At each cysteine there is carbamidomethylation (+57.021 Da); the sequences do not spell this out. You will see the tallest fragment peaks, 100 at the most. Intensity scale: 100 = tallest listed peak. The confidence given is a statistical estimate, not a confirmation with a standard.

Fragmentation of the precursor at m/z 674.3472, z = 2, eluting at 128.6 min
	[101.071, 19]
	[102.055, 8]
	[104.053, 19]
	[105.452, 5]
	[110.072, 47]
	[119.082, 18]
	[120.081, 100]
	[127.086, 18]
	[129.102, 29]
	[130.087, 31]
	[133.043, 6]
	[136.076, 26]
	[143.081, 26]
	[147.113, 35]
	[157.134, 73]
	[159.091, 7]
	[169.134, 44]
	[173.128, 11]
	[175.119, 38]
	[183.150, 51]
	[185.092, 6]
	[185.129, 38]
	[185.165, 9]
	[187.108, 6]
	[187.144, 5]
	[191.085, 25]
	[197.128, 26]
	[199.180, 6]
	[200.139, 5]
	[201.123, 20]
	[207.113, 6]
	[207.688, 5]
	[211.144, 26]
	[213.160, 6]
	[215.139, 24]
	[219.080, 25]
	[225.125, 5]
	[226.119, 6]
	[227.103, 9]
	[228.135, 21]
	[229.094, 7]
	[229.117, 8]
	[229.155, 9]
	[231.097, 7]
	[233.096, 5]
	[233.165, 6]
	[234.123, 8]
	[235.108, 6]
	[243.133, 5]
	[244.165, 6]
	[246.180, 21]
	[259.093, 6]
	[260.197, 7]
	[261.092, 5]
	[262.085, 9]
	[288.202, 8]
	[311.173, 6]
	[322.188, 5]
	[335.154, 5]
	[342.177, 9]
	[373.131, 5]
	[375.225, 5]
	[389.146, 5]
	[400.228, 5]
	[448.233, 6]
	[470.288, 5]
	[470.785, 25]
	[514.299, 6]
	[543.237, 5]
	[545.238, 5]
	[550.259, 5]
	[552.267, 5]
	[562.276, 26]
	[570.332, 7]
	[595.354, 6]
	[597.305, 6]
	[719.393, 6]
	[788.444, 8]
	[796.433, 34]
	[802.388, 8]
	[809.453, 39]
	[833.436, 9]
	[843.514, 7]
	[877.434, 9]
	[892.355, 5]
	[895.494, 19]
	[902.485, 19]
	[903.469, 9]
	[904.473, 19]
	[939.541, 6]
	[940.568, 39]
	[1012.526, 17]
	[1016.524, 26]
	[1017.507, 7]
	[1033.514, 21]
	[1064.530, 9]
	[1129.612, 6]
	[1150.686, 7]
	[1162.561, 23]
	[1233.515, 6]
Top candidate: SMLNNIINLCR [fairly high, 90%]
Mods: only the fixed ones; Elemental formula: C55H98N18O17S2; Calculated mass: 1346.6799 Da; Error: -0.0 ppm; Protein: Plakophilin-1 (PKP1, Q13835); Residues: 683-693; Neutral mass: 1346.680 Da; Specificity: one end was not made by the enzyme
Peak assignments:
175.119,y1
448.233,y3
562.276,y4
788.444,y6
902.485,y7
1016.524,y8
1129.612,y9
219.080,b2
191.085,a2
104.053,imm(M)
133.043,imm(C(cam))

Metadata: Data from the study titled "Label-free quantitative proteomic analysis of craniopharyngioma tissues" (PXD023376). Organism(s): Homo sapiens. For digestion, trypsin was used. Instrument: Q Exactive Plus; fragmentation: HCD.